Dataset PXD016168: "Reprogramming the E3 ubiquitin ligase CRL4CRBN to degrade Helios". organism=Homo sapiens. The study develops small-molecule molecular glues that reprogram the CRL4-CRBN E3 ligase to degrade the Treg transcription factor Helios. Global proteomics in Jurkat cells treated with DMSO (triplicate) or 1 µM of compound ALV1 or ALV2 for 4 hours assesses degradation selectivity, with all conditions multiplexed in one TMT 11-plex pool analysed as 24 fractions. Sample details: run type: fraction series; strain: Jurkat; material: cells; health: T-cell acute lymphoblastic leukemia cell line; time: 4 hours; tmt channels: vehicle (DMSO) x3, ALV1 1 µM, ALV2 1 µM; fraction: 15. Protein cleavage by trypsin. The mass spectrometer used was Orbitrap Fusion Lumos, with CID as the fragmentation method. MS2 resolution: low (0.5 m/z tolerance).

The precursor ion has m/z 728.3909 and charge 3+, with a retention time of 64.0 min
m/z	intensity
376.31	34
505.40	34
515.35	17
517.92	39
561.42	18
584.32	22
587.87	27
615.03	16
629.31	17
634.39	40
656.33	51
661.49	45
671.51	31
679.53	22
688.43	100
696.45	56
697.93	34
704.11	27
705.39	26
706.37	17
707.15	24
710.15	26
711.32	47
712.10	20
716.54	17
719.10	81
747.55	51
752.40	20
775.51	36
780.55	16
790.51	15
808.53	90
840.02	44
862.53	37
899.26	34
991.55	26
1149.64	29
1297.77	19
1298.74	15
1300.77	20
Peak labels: 688.43 y10^2 | 808.53 b5 | 719.10 b11^2 | 747.55 y4 | 661.49 b10^2 | 840.02 b13^2 | 634.39 y3 | 517.92 b7^2 | 862.53 y5 | 775.51 b12^2 | 376.31 y1 | 505.40 y2 | 671.51 b4 | 1149.64 y8 | 587.87 b9-H2O^2 | 991.55 y6 | 710.15 b11-H2O^2 | 679.53 y10-H2O^2 | 584.32 b3 | 561.42 b8^2 | 780.55 a5 | 790.51 b5-H2O
Ranking:
  [TMT6plex]-LIQSHPESAEDLQ[Deamidated]EK[TMT6plex] (confidence 0.99)
PTMs: a TMT 6/10/11-plex tag on the N-terminus, deamidation on Q13 and a TMT 6/10/11-plex tag on K15
Molecular formula: C89[13C]8H157N21[15N]2O33
Monoisotopic mass: 2182.1523 Da
Precursor error: -0.7 ppm
Bonds covered: 11 of 14
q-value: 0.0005